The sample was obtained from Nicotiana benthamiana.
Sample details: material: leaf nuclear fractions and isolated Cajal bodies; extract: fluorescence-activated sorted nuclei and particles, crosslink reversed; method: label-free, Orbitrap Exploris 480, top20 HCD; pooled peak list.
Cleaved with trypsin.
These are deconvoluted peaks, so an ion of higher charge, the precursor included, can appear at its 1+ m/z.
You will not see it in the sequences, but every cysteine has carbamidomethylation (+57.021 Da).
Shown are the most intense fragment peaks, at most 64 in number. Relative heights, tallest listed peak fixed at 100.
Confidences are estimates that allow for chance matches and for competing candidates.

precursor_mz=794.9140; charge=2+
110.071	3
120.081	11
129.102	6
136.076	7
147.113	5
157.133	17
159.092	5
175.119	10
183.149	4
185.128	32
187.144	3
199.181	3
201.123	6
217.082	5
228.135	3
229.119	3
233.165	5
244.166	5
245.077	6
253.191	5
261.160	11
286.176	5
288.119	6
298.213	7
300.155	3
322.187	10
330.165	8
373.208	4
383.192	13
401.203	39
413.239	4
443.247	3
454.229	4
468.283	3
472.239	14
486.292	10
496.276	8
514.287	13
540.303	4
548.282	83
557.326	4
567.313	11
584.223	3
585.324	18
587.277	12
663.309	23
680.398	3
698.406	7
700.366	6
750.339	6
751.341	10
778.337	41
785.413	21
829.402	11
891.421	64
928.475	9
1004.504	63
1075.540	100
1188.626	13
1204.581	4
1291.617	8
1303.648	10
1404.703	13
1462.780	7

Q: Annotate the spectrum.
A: 120.081 = imm F, 157.133 = a2, 175.119 = y1, 185.128 = b2, 298.213 = b3, 330.165 = internal LSE, 443.247 = internal ILSE, 486.292 = a5, 496.276 = b5-H2O, 514.287 = b5, 587.277 = y5, 700.366 = y6, 829.402 = y7, 928.475 = y8, 1075.540 = y9, 1204.581 = y10, 1291.617 = y11, 1404.703 = y12

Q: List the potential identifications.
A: AILSEFVEIPAEN[Deamidated]R, 90%

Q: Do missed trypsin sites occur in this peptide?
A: No missed cleavages.

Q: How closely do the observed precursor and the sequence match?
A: The calculated m/z comes out at 794.9145, for an error of -0.6 ppm.

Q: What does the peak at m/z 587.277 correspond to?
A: The ion y5 gives the peak at m/z 587.277; it corresponds to the last 5 residues (PAENR), charge 1+.

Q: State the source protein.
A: ATP-dependent zinc metalloprotease FTSH, chloroplastic (LOC104219263, A0A1U7W0P9, Nicotiana sylvestris), residues 669 to 682; the same sequence is also encoded elsewhere (other genes: 2).